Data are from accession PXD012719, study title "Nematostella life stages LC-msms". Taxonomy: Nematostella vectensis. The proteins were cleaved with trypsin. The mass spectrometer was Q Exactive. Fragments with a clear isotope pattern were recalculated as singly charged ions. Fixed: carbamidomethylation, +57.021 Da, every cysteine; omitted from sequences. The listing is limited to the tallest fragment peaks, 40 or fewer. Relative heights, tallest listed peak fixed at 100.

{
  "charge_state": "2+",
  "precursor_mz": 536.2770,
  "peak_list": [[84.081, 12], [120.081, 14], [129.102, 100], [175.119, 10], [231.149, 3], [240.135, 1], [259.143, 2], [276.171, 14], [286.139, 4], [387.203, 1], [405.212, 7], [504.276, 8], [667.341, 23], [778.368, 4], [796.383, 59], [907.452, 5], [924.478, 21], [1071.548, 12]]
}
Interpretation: FKEYSIER
Match confidence: secure, 99%
Molecular formula: C49H74N12O15
Calculated mass: 1070.5397 Da
Precursor mass error: -0.2 ppm
Intensity explained: 64%
Cleavages seen: 5 of 7
Protein match: Vitellogenin (NEMVEDRAFT_v1g205229, A7S177)
Position in protein: 1042-1049
Species: Nematostella vectensis
What each peak is:
K-NH3 immonium: 84.08
F immonium: 120.08
y1: 175.12
b2-NH3: 259.14
b2: 276.17
b3-H2O: 387.20
b3: 405.21
y4: 504.28
y5: 667.34
y6-H2O: 778.37
y6: 796.38
y7-NH3: 907.45
y7: 924.48
prec: 1071.55